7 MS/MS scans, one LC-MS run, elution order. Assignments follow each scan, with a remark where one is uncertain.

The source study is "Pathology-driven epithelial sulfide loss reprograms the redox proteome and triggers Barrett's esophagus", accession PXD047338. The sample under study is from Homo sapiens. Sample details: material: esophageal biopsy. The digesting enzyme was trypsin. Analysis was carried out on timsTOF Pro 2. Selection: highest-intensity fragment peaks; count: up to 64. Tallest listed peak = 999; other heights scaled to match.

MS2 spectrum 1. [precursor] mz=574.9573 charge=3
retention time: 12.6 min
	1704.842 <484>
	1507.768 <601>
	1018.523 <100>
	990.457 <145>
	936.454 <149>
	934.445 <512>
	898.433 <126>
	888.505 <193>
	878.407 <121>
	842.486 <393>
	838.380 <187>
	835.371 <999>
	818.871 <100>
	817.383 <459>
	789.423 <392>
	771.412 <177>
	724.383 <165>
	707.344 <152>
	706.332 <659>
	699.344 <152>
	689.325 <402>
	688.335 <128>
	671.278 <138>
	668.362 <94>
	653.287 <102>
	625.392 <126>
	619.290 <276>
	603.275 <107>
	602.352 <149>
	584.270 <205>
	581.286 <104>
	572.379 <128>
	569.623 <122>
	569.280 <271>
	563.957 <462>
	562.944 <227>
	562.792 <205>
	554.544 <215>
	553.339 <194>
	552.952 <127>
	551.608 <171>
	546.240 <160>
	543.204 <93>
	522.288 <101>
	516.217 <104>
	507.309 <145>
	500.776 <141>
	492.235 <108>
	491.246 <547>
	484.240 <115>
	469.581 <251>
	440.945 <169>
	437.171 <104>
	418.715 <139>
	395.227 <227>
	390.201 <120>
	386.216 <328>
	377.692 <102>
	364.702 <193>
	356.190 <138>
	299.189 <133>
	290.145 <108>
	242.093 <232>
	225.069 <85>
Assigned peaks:
789.42: y6
395.23: y6++
888.51: y7 +V
619.29: b6
706.33: b7 +S
835.37: b8 +E
934.45: b9 +V
771.41: y6-H2O
386.22: y6-H2O++
500.78: y8-NH3++
569.28: parent-NH3+++
Putative peptide: AM[Oxidation]SKANSEVAQWRTK
Confidence: 85%
Mass error: -1.1 ppm | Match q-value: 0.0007 | Protein: Myosin-1 (MYH1, P12882) | Location: 1364-1378 | Taxon: Homo sapiens

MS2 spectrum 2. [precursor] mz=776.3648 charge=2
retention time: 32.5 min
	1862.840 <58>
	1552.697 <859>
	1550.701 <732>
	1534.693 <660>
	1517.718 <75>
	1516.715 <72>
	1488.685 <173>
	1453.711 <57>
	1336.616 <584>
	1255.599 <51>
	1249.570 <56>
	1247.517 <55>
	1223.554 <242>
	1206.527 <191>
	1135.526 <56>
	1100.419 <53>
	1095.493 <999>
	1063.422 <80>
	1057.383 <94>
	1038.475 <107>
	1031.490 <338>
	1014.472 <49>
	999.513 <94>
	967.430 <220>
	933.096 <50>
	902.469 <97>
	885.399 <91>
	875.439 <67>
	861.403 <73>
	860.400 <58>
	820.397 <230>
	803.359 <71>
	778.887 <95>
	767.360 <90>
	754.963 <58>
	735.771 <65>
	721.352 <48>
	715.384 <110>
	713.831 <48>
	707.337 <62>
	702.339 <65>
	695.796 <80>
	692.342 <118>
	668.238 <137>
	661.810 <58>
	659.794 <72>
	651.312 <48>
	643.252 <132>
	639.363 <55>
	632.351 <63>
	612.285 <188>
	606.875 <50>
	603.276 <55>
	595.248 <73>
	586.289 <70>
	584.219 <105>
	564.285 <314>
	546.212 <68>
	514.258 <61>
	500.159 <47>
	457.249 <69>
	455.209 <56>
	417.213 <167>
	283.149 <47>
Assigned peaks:
417.21: y3 +NQR
564.29: y4 +F
692.34: y5 +Q
820.40: y6 +Q
967.43: y7 +M[Oxidation]
1038.48: y8 +A
1095.49: y9 +G
1223.55: y10 +Q
612.29: y10++
1336.62: y11 +L
457.25: b4
514.26: b5 +G
860.40: b8 +AM[Oxidation]Q
1135.53: b10 +QF
1249.57: b11 +N
803.36: y6-NH3
1031.49: y9-CH4SO
1206.53: y10-NH3
767.36: parent-H2O++
Putative peptide: SQLQGAM[Oxidation]QQFNQR
Confidence: 99%
Mass error: -7.0 ppm | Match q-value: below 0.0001 | Protein: E3 ubiquitin-protein ligase Itchy homolog (ITCH, Q96J02) | Location: 405-417 | Taxon: Homo sapiens

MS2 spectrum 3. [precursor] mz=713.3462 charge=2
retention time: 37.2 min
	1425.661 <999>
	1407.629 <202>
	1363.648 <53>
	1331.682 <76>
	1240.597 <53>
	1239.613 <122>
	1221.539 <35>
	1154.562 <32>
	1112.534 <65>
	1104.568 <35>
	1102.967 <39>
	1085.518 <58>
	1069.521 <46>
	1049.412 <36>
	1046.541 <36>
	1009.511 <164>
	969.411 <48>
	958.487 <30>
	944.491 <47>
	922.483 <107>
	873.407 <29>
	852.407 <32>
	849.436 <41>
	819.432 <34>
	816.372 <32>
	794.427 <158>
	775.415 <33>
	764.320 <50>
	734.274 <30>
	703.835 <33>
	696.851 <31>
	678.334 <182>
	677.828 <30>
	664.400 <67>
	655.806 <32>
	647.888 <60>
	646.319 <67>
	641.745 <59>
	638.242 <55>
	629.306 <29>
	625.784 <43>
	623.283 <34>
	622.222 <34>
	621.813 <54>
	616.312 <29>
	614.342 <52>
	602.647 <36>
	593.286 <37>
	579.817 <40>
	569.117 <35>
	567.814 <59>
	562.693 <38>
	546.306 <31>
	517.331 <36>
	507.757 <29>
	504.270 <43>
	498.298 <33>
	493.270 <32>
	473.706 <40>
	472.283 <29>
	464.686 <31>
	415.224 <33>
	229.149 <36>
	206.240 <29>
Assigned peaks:
517.33: y4
664.40: y5 +F
922.48: y7 +EE
1009.51: y8 +S
1239.61: y10 +TE
1425.66: parent
Putative peptide: GETESEEFEKLK
Confidence: 90%
Mass error: +7.5 ppm | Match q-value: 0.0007 | Protein: Caldesmon (CALD1, Q05682) | Location: 544-555 | Taxon: Homo sapiens

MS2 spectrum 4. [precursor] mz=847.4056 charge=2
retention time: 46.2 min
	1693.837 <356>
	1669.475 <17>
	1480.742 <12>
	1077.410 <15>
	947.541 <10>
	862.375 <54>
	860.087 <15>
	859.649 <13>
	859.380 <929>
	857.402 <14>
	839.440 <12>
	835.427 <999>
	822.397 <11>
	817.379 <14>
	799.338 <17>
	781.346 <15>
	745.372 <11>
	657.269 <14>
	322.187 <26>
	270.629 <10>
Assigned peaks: no ion series assigned
Putative peptide: not identified

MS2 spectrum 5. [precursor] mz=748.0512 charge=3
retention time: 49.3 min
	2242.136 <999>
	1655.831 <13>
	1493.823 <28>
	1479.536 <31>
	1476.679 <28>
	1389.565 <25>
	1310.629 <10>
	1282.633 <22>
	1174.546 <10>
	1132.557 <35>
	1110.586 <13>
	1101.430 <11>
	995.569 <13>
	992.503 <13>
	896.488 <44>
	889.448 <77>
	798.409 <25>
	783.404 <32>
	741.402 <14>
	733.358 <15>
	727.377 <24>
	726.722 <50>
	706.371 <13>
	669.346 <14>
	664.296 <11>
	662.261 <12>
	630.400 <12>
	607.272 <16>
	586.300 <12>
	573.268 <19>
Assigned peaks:
733.36: y6
1132.56: y10
573.27: b5
783.40: b7 +PI
896.49: b8 +L
995.57: b9 +V
1110.59: b10 +D
2242.14: parent
Putative peptide: NRSNTPILVDGKDVM[Oxidation]PEVNK
Confidence: 90%
Mass error: -4.7 ppm | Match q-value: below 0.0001 | Protein: Glucose-6-phosphate isomerase (GPI, P06744) | Location: 105-124 | Taxon: Homo sapiens

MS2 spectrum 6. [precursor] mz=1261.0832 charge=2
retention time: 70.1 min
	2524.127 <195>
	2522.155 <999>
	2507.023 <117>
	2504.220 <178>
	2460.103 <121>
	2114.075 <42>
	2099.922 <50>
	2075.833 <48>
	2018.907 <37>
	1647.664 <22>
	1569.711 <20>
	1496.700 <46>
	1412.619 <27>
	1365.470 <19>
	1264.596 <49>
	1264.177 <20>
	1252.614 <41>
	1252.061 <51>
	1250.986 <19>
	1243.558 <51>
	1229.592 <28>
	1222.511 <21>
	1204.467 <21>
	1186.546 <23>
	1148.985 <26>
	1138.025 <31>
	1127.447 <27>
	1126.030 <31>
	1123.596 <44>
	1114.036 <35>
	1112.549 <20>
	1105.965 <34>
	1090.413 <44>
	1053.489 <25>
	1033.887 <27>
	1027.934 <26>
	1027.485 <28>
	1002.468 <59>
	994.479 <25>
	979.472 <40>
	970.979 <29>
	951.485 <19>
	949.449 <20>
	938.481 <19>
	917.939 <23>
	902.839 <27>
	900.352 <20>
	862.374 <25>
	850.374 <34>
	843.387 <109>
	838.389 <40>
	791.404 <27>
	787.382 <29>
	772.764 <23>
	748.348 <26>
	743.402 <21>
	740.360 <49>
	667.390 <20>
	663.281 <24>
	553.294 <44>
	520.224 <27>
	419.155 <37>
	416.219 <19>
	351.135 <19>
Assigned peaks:
416.22: y4
1002.47: y20++
419.16: b4
843.39: b8
1027.49: b10 +PS
1252.06: parent-H2O++
Putative peptide: AAEM[Oxidation]VPDLPSPPM[Oxidation]EAPAPASNPSGR
Confidence: 60%

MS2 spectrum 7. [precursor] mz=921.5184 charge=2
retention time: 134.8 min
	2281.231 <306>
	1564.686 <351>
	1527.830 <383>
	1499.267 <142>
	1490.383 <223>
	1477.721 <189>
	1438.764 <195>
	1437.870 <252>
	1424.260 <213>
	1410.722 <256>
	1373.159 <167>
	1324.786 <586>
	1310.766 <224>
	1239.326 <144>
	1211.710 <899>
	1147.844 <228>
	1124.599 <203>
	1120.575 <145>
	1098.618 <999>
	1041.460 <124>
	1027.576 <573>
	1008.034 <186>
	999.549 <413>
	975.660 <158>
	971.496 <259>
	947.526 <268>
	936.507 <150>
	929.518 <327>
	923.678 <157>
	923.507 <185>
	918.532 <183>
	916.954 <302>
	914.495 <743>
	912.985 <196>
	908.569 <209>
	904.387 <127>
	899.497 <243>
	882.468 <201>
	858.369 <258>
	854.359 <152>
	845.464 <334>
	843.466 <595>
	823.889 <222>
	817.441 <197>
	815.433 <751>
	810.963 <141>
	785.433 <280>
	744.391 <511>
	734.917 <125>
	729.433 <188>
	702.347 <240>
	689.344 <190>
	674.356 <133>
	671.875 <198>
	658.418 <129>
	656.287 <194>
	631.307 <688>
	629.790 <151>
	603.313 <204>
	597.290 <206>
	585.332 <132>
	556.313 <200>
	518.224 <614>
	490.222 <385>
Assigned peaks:
843.47: y8
914.50: y9 +A
1027.58: y10 +I
1098.62: y11 +A
1211.71: y12 +L
1324.79: y13 +I
1437.87: y14 +I
518.22: b5
631.31: b6 +I
744.39: b7 +L
815.43: b8 +A
999.55: b10 +IA
603.31: a6
912.99: parent-NH3++
Putative peptide: M[Oxidation]ADAIILAIAGGQELLAR
Confidence: 90%
Mass error: +7.7 ppm | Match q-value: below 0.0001 | Protein: Protein transport protein Sec31A (SEC31A, O94979) | Location: 595-612 | Taxon: Homo sapiens